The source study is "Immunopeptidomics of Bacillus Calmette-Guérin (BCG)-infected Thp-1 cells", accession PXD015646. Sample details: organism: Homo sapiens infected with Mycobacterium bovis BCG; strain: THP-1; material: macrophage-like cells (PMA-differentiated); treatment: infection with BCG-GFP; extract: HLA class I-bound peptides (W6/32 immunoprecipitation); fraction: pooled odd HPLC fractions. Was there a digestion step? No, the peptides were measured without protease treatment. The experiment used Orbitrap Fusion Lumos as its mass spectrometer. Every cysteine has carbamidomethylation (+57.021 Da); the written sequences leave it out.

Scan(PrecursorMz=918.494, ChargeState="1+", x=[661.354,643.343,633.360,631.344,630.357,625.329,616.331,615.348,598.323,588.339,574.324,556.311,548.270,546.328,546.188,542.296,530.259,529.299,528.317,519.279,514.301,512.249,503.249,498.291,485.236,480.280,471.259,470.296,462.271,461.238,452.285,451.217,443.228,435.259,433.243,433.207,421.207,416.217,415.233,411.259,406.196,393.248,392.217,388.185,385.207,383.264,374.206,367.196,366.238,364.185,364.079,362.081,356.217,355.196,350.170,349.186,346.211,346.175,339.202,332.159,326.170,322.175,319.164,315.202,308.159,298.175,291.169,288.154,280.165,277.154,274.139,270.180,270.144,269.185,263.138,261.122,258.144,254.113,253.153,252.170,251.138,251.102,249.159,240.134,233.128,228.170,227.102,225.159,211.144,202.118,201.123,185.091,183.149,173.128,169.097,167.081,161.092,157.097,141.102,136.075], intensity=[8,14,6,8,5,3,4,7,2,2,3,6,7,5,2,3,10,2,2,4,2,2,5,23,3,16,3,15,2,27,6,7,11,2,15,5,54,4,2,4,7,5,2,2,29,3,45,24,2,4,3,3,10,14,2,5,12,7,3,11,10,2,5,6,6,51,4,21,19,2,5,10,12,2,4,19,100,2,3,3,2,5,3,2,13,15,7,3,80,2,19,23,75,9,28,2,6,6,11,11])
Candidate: SLSPIYPAA [very high]
Theoretical neutral mass: 917.4858 Da
Share of listed intensity explained: 47%
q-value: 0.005
Source protein: DNA ligase 1 (LIG1, P18858)
Location: 850-858
Precursor neutral mass: 917.487 Da
Order not fixed by the main ion series: S1-L2
Peak labels: immonium Y = 136.075, y2 = 161.092, a2 = 173.128, b2 = 201.123, y3-H2O = 240.134, y3 = 258.144, int(LSP-H2O) = 280.165, b3 = 288.154, int(LSP) = 298.175, int(YPA) = 332.159, b4-H2O = 367.196, int(PIY) = 374.206, b4 = 385.207, int(LSPI) = 411.259, y4 = 421.207, int(SPIY) = 461.238, a5 = 470.296, int(PIYP) = 471.259, b5-H2O = 480.280, b5 = 498.291, int(PIYPA) = 542.296, y6 = 631.344, a6 = 633.360, b6-H2O = 643.343, b6 = 661.354